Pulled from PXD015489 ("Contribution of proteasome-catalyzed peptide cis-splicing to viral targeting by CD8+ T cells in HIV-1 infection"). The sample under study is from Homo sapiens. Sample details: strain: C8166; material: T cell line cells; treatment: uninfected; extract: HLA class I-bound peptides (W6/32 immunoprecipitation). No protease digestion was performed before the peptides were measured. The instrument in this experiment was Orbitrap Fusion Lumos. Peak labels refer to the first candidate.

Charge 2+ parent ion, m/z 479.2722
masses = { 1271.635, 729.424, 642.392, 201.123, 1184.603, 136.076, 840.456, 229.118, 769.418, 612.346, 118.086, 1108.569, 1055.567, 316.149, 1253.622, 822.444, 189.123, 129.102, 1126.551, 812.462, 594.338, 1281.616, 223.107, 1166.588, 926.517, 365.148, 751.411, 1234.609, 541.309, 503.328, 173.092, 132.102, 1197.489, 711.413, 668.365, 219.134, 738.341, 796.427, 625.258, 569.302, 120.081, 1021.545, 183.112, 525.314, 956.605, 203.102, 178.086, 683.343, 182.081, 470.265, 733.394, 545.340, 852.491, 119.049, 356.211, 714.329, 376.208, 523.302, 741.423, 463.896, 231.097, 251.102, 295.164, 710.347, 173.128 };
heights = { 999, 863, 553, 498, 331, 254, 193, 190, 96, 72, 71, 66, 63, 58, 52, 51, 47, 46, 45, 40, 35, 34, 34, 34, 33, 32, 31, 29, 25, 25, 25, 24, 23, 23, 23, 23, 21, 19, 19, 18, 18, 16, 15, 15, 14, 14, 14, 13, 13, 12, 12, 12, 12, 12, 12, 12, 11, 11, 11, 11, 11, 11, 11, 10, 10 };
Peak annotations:
  118.086 y1
  173.092 internal-TA
  189.123 y2
  201.123 a2
  229.118 b2
  316.149 b3
  356.211 y7-H2O++
  376.208 b7-H2O++
  470.265 prec-H2O++
  525.314 internal-PRVTA
  541.309 a5
  545.340 y5
  569.302 b5
  642.392 y6
  668.365 b6
  711.413 y7-H2O
  729.424 y7
  741.423 a7
  751.411 b7-H2O
  769.418 b7
  812.462 a8
  822.444 b8-H2O
  840.456 b8
Likeliest peptide: DLSPRVTAV
Match confidence: 99%
Modified residues: none | Calculated monoisotopic mass: 956.5291 Da | Explained intensity: 53% | Bond coverage: 7 of 8 | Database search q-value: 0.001 | From protein: Midasin (MDN1, Q9NU22) | Species: Homo sapiens
Probably mixed in: YSEETLRARFY/3 at m/z 478.91, with y1 182.081, b2 251.102, y7 926.517, y8 1055.567, y9 1184.603, b10 1253.622, y10 1271.635